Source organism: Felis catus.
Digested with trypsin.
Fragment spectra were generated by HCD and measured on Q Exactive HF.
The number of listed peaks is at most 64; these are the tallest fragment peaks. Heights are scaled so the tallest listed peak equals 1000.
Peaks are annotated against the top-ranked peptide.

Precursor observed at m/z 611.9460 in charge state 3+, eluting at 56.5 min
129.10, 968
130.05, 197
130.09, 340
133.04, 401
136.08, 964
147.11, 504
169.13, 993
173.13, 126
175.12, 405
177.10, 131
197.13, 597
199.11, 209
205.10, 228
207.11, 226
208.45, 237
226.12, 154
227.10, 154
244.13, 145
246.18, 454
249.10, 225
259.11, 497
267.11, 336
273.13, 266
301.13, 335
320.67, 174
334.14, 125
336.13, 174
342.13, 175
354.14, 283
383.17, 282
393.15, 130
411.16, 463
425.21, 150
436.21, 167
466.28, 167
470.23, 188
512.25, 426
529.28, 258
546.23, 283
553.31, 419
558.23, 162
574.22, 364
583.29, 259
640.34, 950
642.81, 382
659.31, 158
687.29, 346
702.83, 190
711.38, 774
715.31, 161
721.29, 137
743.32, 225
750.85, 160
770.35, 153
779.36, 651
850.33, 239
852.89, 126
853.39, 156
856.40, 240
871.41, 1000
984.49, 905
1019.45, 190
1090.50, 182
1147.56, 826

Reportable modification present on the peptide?
Modified: yes (acetylation on the N-terminus and carbamidomethylation on C9).

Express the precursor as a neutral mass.
Computed: 1832.816 Da. Method: (m/z − 1.00728) × 3.

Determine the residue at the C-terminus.
K, that is, lysine.

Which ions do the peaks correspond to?
y1-H2O	129.10
b1	130.05
y1-NH3	130.09
C(cam) immonium	133.04
Y immonium	136.08
y1	147.11
int(FG-CO)	177.10
int(FG)	205.10
int(EH-H2O)	249.10
b2-H2O	259.11
int(EH)	267.11
int(HY-CO)	273.13
int(HY)	301.13
y5++	320.67
b3	334.14
int(SEH-H2O)	336.13
int(SEH)	354.14
int(GSEH)	411.16
y7++	436.21
y3	466.28
y4	553.31
y5	640.34
y10++	642.81
y6	711.38
y12++	750.85
y13-H2O++	770.35
y13++	779.36
y14++	852.89
y7-H2O	853.39
y7	871.41
y8	984.49
y9	1147.56

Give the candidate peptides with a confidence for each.
(ac)-SFGSEHYLC(cam)ASSYRK [0.99]